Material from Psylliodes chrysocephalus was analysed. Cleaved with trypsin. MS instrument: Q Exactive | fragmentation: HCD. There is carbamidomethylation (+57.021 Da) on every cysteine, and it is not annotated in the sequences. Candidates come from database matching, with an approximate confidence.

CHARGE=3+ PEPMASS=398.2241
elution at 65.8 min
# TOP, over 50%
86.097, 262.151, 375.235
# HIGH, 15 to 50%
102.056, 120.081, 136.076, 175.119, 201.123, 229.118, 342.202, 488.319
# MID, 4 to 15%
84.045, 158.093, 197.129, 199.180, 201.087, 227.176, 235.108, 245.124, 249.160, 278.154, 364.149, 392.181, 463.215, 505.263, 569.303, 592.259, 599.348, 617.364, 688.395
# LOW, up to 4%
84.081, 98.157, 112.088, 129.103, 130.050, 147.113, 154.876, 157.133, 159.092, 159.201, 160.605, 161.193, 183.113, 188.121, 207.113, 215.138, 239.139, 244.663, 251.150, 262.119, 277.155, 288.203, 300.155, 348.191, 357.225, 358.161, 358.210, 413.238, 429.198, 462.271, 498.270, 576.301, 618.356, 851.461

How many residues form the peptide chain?
Peptide length = 10 residues.

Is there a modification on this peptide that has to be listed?
None.

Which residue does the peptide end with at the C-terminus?
Arginine, R.

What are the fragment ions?
175.12: y1 +R, 262.15: y2 +S, 375.24: y3 +L, 188.12: y3 2+, 488.32: y4 +L, 244.66: y4 2+, 617.36: y5 +E, 688.40: y6 +A, 851.46: y7 +Y, 229.12: b2 +LD, 342.20: b3 +L, 505.26: b4 +Y, 576.30: b5 +A, 158.09: y1-NH3, 245.12: y2-NH3, 357.23: y3-H2O, 358.21: y3-NH3, 599.35: y5-H2O, 201.12: a2, 199.18: int. LL-CO, 201.09: int. AE, 207.11: int. YA-CO, 227.18: int. LL, 235.11: int. YA, 249.16: int. LY-CO, 277.16: int. LY, 348.19: int. LYA, 364.15: int. YAE, 392.18: int. DLY, 463.22: int. DLYA, 84.05: immonium E-H2O, 86.10: immonium L/I, 102.06: immonium E, 112.09: immonium R-NH3, 136.08: immonium Y

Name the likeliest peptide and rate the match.
* LDLYAELLSR: 99%

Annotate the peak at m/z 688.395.
At m/z 688.395 the ion is y6, which denotes the last 6 residues (AELLSR), charge 1+.